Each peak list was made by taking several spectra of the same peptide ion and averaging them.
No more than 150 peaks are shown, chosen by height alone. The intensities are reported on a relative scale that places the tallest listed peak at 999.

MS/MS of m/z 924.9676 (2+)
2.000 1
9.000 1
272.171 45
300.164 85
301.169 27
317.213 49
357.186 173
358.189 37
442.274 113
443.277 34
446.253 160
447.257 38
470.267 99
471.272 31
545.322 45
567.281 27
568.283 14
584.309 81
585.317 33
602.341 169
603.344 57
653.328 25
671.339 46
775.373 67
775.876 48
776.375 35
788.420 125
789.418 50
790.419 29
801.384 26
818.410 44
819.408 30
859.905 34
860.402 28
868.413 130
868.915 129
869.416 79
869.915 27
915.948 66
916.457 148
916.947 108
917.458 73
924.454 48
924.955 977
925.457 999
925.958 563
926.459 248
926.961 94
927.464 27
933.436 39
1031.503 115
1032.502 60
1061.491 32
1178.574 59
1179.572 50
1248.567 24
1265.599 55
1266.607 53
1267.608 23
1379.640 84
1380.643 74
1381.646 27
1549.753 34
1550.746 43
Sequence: IWGINSFDQWGVELGK [near certain, 99%]
Molecular formula: C87H125N21O24
Theoretical neutral mass: 1847.9206 Da
Explained intensity: 92%
Bonds covered: 13 of 15
Protein match: Glucose-6-phosphate isomerase, cytosolic (PHI1, P49105)
Location: 501-516
Organism: Zea mays
Stretches of unproven order: L14-K16
Peak identities:
272.17 a2
300.16 b2
301.17 b2 isotope
317.21 y3
357.19 b3
358.19 b3 isotope
442.27 a4
443.28 a4 isotope
446.25 y4
447.26 y4 isotope
470.27 b4
471.27 b4 isotope
545.32 y5
567.28 b5-NH3
568.28 b5-NH3 isotope
584.31 b5
585.32 b5 isotope
602.34 y6
603.34 y6 isotope
653.33 b6-H2O
671.34 b6
775.37 y14²⁺
775.88 y14²⁺ isotope
776.38 y14²⁺ 2nd isotope
788.42 y7
789.42 y7 isotope
790.42 a7
801.38 b7-NH3
818.41 b7
819.41 b7 isotope
859.91 y15-NH3²⁺
860.40 y15-NH3²⁺ isotope
868.41 y15²⁺
868.92 y15²⁺ isotope
869.42 y15²⁺ 2nd isotope
869.92 y15²⁺ 3rd isotope
915.95 precursor-H2O²⁺
924.96 precursor²⁺
925.46 precursor²⁺ isotope
925.96 precursor²⁺ 2nd isotope
926.46 precursor²⁺ 3rd isotope
933.44 b8
1031.50 y9
1032.50 y9 isotope
1061.49 b9
1178.57 y10
1179.57 y10 isotope
1248.57 y11-NH3
1265.60 y11
1266.61 y11 isotope
1267.61 y11 2nd isotope
1379.64 y12
1380.64 y12 isotope
1381.65 y12 2nd isotope
1549.75 y14
1550.75 y14 isotope

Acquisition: The sample under study is from Zea mays. The fragmentation method was CID.